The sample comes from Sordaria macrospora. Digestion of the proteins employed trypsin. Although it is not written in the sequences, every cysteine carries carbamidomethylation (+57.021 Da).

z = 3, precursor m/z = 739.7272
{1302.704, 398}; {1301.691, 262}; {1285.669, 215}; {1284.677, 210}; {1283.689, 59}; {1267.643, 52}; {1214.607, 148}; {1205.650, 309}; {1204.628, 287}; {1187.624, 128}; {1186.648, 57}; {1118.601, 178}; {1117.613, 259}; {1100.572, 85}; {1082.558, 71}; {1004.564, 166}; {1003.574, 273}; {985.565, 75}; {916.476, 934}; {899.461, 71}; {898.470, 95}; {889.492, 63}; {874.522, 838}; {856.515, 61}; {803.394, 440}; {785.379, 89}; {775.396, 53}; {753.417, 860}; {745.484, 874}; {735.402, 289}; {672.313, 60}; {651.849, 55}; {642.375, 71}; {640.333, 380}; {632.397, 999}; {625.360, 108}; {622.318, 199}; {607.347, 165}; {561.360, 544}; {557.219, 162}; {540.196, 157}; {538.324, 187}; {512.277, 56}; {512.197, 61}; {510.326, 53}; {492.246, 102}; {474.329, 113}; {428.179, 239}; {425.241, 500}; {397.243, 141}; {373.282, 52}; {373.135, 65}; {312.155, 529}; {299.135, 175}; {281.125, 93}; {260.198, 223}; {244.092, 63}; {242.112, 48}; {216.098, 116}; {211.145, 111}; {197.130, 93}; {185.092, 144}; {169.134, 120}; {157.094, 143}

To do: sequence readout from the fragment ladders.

Charge 3+ and m/z 739.7272 put the neutral mass of the precursor at 2216.160 Da.

Start at 19.018 (water plus a proton) and follow the y series from the C-terminus:
y2 260.198: +241.180 = perhaps K + L/I (order unknown)
y3 373.282: +113.084 = L/I
y4 474.329: +101.047 = T
y5 561.360: +87.031 = S
y6 632.397: +71.037 = A
y7 745.484: +113.087 = L/I
y8 874.522: +129.038 = E
y9 1003.574: +129.052 = E
y10 1117.613: +114.039 = N
y11 1204.628: +87.015 = S
y12 1301.691: +97.063 = P
What remains between the final y ion and the whole peptide (MH+)? 915.48 = an unassigned stretch

Starting from a proton (1.007), the b series reads from the N-terminus:
b2 211.145: +210.138 = perhaps L/I + P (order unknown)
b4 425.241: +214.096 = perhaps D + V (order unknown)
b5 538.324: +113.083 = L/I
b6 625.360: +87.036 = S
b7 753.417: +128.057 = Q
b8 916.476: +163.059 = Y
b10 1100.572: +184.096 = perhaps P + S (order unknown)
b11 1214.607: +114.035 = N

That gives <210.138><214.096>LSQYPSNEELASTL<241.180>; these steps do not settle the rest. Any L could be I.

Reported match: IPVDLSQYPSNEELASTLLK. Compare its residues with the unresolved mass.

IP weighs 210.137, for the gap of 210.138.
VD weighs 214.095, for the gap of 214.096.
LK weighs 241.179, for the gap of 241.180.
Whole peptide: calculated 2216.158 Da, measured 2216.160.

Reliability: 99%
Fragment annotation: 169.134 internal-PV-CO; 185.092 internal-PS; 197.130 internal-PV; 211.145 b2; 216.098 internal-SQ; 244.092 internal-NE; 260.198 y2; 281.125 internal-PSN-H2O; 299.135 internal-PSN; 312.155 internal-PVD; 373.135 internal-NEE; 373.282 y3; 397.243 a4; 425.241 b4; 428.179 internal-PSNE; 474.329 y4; 492.246 internal-LSQY; 510.326 a5; 538.324 b5; 557.219 internal-PSNEE; 561.360 y5; 607.347 b6-H2O; 625.360 b6; 632.397 y6; 640.333 internal-PVDLSQ; 735.402 b7-H2O; 745.484 y7; 753.417 b7; 856.515 y8-H2O; 874.522 y8; 898.470 b8-H2O; 899.461 b8-NH3; 916.476 b8; 985.565 y9-H2O; 1003.574 y9; 1082.558 b10-H2O; 1100.572 b10; 1117.613 y10; 1186.648 y11-H2O; 1187.624 y11-NH3; 1204.628 y11; 1214.607 b11; 1283.689 y12-H2O; 1284.677 y12-NH3; 1301.691 y12; 1302.704 y12 isotope